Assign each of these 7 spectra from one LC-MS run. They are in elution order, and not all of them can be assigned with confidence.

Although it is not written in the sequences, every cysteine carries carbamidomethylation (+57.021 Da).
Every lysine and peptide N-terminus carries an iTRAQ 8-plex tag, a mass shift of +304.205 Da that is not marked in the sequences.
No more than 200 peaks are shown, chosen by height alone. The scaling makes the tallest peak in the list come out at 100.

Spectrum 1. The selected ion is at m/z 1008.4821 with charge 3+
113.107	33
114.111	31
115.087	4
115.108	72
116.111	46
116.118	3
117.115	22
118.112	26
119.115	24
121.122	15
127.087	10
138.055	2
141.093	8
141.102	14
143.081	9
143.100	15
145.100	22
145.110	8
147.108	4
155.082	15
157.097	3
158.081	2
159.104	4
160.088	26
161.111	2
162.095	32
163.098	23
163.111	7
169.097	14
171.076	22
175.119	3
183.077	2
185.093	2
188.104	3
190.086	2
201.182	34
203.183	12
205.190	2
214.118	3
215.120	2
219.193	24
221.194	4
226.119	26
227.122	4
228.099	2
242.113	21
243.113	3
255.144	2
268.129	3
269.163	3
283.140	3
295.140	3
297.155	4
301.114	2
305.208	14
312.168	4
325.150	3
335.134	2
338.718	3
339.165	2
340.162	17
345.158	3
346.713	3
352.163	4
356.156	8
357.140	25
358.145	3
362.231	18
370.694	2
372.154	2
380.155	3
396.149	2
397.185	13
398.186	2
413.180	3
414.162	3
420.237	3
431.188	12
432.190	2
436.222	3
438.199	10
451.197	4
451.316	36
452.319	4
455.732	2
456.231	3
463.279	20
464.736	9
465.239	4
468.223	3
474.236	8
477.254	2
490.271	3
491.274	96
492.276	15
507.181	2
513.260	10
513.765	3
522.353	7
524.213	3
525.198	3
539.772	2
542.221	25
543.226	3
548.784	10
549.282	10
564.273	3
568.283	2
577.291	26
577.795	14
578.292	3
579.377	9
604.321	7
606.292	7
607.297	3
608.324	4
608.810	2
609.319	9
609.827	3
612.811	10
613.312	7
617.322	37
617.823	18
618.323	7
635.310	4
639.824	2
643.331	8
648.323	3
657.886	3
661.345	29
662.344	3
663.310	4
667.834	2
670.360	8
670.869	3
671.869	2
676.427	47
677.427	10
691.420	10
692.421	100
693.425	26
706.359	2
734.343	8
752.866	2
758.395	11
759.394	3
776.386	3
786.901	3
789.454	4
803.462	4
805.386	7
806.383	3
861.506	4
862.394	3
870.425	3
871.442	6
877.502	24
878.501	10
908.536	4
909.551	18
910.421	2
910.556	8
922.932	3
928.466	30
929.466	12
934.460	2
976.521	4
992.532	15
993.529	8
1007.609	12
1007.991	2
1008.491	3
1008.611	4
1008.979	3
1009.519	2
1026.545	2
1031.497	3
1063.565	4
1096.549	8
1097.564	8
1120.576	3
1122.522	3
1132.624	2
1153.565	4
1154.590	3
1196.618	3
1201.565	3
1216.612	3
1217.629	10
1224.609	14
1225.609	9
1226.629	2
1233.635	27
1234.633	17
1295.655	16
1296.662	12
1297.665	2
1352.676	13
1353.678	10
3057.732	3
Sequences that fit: no peptide assigned

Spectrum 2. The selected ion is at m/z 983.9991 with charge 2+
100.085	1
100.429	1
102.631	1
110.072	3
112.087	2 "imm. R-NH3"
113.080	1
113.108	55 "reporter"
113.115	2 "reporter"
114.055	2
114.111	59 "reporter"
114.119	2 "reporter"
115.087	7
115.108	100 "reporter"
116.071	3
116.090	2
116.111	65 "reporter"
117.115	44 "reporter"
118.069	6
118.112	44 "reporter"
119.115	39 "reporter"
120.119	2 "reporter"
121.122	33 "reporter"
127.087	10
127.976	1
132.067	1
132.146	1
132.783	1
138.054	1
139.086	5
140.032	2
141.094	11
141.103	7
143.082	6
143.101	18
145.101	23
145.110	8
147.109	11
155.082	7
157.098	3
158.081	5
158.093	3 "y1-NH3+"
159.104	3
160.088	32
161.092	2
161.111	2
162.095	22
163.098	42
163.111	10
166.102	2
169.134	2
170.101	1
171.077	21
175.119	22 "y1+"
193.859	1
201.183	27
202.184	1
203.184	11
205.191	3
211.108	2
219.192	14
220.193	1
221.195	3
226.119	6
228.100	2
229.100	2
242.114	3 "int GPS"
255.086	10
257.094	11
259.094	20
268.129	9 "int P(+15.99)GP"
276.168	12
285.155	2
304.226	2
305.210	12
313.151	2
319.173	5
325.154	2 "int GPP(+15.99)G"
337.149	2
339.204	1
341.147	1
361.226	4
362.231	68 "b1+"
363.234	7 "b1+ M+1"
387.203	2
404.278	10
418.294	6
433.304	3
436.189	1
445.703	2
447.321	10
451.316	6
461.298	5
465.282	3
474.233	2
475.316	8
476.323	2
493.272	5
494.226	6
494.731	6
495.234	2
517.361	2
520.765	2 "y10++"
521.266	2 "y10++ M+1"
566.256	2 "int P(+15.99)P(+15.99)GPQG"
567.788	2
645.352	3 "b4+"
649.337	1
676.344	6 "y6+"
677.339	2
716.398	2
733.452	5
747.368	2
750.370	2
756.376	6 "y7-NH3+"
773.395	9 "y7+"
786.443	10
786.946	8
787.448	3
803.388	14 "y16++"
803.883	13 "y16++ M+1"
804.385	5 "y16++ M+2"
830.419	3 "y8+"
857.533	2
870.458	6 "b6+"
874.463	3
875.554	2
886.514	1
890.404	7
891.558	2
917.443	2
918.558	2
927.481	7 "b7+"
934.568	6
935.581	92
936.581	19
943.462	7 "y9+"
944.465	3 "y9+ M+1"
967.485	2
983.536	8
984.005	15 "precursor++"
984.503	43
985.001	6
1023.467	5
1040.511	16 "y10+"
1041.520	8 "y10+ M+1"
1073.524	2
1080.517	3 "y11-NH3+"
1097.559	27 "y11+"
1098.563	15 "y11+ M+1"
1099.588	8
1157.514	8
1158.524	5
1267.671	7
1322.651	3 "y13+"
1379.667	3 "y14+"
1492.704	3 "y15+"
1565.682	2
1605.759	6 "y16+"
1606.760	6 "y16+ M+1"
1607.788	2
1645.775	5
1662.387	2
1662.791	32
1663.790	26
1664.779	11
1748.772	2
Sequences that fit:
- GP(+15.99)P(+15.99)GPQGPP(+15.99)GPP(+15.99)GPSFR | 0.70
- none of these | 0.30

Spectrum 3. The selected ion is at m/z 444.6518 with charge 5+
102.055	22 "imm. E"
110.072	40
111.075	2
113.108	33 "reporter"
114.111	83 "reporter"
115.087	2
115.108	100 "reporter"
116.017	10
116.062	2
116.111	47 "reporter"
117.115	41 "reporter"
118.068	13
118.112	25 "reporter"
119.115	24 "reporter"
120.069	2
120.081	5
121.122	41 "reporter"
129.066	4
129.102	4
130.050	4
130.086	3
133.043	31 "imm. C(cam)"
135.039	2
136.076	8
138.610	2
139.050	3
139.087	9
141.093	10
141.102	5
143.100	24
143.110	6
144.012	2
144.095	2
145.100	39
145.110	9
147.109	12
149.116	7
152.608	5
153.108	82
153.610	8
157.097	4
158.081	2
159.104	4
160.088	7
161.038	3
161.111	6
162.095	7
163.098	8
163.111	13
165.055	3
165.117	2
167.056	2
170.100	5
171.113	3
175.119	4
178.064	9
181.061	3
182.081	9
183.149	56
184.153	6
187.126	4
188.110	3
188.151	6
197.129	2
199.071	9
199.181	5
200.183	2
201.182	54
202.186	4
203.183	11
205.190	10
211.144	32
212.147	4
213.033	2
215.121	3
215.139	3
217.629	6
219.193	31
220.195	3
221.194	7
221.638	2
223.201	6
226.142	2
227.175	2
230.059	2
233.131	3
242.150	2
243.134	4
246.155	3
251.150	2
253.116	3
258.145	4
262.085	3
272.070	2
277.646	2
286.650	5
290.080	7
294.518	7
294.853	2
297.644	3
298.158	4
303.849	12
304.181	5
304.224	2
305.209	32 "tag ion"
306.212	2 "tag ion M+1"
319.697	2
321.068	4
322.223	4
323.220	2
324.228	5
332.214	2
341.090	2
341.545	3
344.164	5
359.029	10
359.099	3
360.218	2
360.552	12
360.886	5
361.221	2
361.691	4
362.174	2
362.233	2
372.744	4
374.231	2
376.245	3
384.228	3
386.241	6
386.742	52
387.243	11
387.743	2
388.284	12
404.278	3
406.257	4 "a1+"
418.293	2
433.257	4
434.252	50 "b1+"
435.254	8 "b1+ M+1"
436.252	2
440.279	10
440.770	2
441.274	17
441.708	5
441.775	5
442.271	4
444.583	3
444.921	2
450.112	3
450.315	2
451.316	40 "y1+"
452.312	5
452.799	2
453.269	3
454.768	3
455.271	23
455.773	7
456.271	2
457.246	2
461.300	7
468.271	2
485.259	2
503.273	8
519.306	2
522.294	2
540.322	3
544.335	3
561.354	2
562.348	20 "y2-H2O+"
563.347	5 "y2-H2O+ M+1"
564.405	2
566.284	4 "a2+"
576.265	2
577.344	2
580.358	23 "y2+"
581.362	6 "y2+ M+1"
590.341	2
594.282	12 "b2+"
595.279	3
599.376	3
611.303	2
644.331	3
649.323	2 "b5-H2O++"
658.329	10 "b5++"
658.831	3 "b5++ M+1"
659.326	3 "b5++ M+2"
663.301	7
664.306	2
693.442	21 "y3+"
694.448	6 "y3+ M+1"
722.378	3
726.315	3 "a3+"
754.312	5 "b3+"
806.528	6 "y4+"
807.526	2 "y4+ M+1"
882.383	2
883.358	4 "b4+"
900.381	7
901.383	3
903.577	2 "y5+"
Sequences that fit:
- ECCEKPLLEK selected as M+1 | 0.99
Theoretical neutral mass: 2217.2265 Da
Intensity explained: 39%
Taxon: Homo sapiens

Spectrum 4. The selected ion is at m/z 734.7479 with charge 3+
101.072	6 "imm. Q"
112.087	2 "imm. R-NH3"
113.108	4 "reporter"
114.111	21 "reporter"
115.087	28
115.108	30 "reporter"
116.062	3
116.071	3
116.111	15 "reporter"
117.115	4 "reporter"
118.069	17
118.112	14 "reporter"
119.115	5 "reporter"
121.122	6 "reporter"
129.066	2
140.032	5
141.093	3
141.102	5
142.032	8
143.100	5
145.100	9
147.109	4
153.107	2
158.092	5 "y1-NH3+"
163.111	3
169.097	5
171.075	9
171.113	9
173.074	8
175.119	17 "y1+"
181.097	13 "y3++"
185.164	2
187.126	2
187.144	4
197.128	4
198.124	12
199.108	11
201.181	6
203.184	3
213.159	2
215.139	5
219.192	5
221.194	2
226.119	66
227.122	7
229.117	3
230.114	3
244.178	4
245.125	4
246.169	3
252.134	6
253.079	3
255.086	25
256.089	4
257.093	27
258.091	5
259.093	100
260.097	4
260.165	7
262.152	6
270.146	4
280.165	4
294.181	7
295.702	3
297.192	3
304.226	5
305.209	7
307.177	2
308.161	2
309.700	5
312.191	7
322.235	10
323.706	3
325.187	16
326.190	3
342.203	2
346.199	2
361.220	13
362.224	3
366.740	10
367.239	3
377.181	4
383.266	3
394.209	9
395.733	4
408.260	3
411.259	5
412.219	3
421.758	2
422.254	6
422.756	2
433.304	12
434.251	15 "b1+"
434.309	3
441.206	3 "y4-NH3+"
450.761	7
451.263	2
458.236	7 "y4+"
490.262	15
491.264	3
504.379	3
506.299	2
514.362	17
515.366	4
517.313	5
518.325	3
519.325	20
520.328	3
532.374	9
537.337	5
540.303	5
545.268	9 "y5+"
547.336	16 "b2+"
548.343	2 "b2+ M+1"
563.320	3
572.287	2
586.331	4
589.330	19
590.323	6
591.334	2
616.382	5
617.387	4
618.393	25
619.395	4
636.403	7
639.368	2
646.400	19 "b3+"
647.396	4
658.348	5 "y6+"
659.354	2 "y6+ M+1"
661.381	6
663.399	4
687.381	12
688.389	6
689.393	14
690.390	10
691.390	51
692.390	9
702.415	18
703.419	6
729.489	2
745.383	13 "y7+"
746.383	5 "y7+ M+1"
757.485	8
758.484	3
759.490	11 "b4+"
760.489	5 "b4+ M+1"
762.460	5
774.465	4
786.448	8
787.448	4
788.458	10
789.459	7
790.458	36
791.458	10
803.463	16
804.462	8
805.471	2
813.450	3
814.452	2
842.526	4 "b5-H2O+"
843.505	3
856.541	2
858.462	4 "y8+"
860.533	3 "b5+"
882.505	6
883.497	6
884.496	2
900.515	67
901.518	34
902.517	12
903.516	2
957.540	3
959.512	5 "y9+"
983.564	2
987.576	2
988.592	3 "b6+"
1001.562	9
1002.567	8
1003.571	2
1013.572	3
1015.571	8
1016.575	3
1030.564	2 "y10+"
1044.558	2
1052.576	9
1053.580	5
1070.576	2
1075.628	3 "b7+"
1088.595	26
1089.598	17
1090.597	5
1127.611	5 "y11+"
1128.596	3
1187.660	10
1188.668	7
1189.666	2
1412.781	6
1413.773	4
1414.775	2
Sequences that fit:
- EIVLTQSPATLSLSPGER | 0.90
Theoretical neutral mass: 2201.2210 Da
Mass error: +0.4 ppm
Intensity explained: 17%

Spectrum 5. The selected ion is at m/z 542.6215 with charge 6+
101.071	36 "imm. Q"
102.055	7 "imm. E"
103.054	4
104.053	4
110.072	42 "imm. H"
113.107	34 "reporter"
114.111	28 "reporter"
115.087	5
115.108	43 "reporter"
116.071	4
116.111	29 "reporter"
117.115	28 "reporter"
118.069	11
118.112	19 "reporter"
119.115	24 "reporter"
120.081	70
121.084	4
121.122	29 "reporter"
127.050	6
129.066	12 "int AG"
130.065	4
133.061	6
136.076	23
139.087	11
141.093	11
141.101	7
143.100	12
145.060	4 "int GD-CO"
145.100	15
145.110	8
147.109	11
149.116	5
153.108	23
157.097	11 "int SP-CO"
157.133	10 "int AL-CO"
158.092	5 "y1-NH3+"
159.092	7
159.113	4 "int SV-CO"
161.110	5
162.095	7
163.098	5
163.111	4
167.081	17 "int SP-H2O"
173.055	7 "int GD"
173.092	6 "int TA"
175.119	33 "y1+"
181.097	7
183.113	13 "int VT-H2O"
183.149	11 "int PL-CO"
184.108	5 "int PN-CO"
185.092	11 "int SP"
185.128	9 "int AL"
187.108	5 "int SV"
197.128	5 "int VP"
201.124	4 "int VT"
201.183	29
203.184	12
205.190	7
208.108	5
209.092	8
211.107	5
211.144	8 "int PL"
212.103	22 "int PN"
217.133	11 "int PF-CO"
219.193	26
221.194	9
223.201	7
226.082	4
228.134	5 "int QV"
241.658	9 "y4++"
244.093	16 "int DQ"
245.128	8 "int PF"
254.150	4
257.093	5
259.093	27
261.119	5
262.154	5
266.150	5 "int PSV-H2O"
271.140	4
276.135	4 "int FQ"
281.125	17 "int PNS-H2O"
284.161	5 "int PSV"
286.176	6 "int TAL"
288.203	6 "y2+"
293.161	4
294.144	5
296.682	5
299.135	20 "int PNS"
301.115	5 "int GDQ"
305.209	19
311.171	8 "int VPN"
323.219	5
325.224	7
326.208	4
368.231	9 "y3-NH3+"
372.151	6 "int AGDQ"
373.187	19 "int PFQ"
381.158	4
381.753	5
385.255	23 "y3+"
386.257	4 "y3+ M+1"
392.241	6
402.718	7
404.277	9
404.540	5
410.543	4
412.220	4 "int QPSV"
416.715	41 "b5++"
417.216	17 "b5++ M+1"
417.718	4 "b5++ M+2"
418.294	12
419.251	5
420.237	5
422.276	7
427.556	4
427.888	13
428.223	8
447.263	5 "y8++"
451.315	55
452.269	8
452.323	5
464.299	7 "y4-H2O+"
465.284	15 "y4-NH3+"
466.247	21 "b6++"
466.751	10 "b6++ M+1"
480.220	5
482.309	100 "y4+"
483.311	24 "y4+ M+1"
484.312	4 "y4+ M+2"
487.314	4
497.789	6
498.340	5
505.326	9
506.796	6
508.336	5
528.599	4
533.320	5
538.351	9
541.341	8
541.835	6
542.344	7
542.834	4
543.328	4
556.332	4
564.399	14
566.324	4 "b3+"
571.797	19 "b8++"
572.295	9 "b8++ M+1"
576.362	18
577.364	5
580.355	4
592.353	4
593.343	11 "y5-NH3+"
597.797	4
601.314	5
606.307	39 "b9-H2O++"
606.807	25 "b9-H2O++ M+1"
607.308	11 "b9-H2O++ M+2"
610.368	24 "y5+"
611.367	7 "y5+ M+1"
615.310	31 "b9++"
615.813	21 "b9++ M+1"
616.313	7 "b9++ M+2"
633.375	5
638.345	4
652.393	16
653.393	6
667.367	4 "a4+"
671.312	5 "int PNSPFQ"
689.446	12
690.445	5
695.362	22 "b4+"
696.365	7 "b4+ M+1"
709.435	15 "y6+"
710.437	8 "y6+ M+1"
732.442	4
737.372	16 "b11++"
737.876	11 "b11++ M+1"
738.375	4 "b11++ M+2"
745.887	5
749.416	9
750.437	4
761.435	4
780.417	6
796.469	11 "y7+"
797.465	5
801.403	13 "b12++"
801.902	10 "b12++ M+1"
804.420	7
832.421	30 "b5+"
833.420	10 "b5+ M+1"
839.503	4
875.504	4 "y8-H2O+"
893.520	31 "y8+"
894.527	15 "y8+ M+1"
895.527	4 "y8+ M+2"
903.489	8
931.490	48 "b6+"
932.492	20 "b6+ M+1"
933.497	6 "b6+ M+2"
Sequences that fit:
- FGGEHVPNSPFQVTALAGDQPSVQPPLR selected as M+1 | 0.98
Theoretical neutral mass: 3248.6885 Da
Intensity explained: 62%
Taxon: Homo sapiens

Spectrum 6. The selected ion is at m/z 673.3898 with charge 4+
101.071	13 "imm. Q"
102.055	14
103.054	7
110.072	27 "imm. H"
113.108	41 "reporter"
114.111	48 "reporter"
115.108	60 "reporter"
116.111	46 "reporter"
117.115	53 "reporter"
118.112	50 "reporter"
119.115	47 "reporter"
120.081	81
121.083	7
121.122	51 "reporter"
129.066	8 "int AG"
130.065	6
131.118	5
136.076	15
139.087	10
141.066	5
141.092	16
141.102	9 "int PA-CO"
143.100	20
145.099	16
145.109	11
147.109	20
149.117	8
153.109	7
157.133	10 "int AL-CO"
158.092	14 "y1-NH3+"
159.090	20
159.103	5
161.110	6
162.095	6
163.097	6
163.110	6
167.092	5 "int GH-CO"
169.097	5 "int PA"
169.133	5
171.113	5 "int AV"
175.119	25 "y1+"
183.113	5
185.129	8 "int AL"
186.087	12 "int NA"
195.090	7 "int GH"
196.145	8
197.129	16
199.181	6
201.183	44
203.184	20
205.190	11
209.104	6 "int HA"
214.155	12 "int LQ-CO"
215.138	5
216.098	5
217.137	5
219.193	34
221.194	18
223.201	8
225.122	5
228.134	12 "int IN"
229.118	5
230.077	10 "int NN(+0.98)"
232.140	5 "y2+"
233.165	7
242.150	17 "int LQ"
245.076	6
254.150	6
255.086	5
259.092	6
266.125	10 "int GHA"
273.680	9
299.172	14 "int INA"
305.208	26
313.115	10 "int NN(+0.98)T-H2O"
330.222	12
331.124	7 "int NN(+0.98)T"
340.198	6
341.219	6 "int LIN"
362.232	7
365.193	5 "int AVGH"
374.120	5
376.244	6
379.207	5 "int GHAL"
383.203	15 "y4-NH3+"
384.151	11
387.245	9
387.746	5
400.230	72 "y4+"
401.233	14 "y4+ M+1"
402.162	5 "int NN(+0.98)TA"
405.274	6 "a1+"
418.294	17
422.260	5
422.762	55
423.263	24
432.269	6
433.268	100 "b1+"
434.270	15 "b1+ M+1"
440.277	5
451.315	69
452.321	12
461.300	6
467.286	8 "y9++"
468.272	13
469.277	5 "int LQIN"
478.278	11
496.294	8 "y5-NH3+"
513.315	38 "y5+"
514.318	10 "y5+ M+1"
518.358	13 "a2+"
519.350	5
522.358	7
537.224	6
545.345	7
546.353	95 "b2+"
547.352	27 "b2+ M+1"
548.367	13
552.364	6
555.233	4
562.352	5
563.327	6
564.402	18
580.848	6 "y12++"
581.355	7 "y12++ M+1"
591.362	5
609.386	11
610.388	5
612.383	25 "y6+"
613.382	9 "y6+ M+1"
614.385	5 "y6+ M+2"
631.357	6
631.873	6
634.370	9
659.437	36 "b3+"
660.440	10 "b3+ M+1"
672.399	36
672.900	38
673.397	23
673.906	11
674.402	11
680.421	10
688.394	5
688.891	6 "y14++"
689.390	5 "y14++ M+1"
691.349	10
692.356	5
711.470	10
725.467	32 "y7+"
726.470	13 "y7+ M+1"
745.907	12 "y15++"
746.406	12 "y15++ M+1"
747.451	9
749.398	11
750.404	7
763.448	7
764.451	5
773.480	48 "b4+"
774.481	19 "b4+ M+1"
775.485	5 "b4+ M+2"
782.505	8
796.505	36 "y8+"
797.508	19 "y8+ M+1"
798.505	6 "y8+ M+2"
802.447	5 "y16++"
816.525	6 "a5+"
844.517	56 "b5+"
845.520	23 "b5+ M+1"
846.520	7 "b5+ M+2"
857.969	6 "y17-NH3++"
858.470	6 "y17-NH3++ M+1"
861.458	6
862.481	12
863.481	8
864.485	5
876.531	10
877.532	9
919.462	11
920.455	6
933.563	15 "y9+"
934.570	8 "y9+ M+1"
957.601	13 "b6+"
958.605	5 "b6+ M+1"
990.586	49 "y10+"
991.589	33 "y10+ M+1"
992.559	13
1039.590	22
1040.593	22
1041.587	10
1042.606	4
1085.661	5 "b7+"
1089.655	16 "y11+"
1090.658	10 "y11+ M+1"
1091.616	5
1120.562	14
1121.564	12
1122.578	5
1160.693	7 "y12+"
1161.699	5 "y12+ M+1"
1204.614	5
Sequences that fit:
- QLINALQINN(+0.98)TAVGHALVLPAGR selected as M+2 | 0.60
- QLINALQIN(+0.98)NTAVGHALVLPAGR selected as M+2 | 0.25
Taxon: Homo sapiens

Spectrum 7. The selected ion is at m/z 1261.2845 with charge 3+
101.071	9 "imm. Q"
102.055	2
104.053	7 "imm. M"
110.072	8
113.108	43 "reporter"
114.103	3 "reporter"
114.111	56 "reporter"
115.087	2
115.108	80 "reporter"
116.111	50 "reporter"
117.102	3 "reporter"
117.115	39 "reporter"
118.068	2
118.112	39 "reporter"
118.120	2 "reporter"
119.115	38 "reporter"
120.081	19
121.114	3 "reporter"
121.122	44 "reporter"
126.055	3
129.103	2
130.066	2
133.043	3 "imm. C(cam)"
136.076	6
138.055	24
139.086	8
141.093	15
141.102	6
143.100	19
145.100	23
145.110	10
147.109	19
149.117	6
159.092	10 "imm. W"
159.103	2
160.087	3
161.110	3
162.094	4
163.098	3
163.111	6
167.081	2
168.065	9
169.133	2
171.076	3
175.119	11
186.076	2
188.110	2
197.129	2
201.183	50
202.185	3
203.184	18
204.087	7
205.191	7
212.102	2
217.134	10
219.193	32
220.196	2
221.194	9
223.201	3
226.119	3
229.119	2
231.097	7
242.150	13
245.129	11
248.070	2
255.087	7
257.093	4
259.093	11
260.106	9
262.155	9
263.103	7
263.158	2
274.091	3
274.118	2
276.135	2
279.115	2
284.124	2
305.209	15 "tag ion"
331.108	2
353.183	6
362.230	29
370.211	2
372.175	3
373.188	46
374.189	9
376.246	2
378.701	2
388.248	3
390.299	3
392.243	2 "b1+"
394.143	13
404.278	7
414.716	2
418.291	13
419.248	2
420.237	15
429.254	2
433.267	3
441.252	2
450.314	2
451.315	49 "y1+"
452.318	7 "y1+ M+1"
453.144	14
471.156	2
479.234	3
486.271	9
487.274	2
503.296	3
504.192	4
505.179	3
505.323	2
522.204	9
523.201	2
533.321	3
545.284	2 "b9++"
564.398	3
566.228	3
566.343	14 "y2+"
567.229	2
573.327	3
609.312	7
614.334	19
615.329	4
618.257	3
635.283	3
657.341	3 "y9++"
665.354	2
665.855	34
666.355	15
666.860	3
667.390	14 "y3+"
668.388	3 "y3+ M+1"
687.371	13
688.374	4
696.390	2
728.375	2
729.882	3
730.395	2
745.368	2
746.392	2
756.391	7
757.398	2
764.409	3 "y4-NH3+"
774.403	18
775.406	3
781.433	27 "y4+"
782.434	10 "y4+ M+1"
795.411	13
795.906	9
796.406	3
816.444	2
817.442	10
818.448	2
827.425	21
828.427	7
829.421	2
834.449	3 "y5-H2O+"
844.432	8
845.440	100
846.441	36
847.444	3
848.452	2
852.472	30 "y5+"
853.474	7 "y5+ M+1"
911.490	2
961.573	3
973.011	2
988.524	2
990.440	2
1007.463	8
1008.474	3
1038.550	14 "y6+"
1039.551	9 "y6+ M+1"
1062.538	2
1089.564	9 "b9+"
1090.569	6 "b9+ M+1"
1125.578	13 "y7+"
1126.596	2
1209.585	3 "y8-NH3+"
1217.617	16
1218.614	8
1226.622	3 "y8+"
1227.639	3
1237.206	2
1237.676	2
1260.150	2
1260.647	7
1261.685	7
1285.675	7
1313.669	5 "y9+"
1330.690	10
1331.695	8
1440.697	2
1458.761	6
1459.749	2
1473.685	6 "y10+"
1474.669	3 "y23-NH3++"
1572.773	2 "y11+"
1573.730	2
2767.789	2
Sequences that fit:
- SRGPGGN(+0.98)SAPFQLQMFDIVCSTSWANTDK selected as M+1 | 0.85
- none of these | 0.15
Theoretical neutral mass: 3779.8497 Da
Intensity explained: 37%
Taxon: Homo sapiens

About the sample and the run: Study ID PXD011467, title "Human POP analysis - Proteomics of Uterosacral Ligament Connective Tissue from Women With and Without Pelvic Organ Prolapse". The sample under study is from Homo sapiens. The sample: material: uterosacral ligament connective tissue. Digestion was done with trypsin. Measured on Q Exactive.